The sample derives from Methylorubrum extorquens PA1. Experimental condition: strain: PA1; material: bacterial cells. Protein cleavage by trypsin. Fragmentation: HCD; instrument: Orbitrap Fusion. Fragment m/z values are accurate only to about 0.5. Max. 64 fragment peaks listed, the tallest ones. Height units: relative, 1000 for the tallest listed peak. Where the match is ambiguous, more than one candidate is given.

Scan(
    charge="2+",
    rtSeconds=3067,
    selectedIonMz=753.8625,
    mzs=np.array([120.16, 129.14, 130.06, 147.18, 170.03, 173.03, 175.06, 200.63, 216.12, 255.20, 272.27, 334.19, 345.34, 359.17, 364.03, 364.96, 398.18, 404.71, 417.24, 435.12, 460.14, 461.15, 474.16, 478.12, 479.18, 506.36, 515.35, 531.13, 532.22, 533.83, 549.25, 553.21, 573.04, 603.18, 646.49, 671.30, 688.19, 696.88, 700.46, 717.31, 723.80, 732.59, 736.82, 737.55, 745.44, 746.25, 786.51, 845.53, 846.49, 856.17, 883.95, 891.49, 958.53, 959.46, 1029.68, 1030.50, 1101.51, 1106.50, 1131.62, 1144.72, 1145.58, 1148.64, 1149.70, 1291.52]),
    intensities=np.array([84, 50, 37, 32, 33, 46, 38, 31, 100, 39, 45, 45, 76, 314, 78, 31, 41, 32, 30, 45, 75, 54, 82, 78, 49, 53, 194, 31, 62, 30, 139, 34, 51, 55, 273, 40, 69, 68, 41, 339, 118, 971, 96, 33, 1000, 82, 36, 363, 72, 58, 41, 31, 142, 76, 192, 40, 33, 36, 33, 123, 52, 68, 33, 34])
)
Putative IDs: {"[Carbamyl]-ATFDALKNEDSPR": "60%"}
Neutral mass: 1505.710 Da
Ion assignments: 120.16 imm(F); 175.06 y1+; 216.12 b2+; 255.20 y2-NH3+; 272.27 y2+; 345.34 b3-H2O+; 359.17 y3+; 460.14 b4-H2O+; 474.16 y4+; 478.12 b4+; 515.35 y9++; 531.13 b5-H2O+; 549.25 b5+; 573.04 y10++; 603.18 y5+; 646.49 y11++; 696.88 y12++; 717.31 y6+; 845.53 y7+; 846.49 y7+ iso1; 958.53 y8+; 959.46 y8+ iso1; 1029.68 y9+; 1030.50 y9+ iso1; 1131.62 b10-NH3+; 1144.72 y10+; 1145.58 y10+ iso1; 1148.64 b10+; 1149.70 b10+ iso1; 1291.52 y11+